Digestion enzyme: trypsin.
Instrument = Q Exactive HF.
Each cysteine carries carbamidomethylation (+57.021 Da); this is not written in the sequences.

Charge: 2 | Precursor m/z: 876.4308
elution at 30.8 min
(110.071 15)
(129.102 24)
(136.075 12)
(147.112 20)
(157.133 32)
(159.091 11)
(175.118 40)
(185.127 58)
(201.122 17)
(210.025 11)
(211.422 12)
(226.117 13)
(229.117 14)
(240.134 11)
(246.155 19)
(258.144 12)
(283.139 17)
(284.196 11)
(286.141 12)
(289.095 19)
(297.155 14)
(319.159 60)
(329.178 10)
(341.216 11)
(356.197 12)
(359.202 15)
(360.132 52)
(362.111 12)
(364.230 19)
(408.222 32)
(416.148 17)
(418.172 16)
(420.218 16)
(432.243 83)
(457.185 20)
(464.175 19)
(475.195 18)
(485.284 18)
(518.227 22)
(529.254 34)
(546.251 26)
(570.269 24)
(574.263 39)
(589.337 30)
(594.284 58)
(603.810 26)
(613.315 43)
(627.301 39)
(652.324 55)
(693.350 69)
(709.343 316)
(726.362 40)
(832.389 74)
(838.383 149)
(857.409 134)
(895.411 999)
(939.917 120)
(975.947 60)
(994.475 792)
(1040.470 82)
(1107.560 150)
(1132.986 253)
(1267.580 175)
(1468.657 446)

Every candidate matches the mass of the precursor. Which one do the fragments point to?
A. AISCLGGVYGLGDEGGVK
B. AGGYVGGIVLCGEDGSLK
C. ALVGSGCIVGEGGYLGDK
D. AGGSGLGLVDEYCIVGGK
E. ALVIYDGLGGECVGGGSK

It is C, ALVGSGCIVGEGGYLGDK.

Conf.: 99%
Fragment matches: y1-H2O+ at 129.102, Imm-Y at 136.075, y1+ at 147.112, a2+ at 157.133, b2+ at 185.127, b3+ at 284.196, y3+ at 319.159, b4+ at 341.216, int(GSGC) at 362.111, int(SGCI) at 418.172, y4+ at 432.243, y6+ at 652.324, y7+ at 709.343, y17-NH3++ at 832.389, y8+ at 838.383, y9+ at 895.411, y10+ at 994.475, y11+ at 1107.560, y12+ at 1267.580, y15+ at 1468.657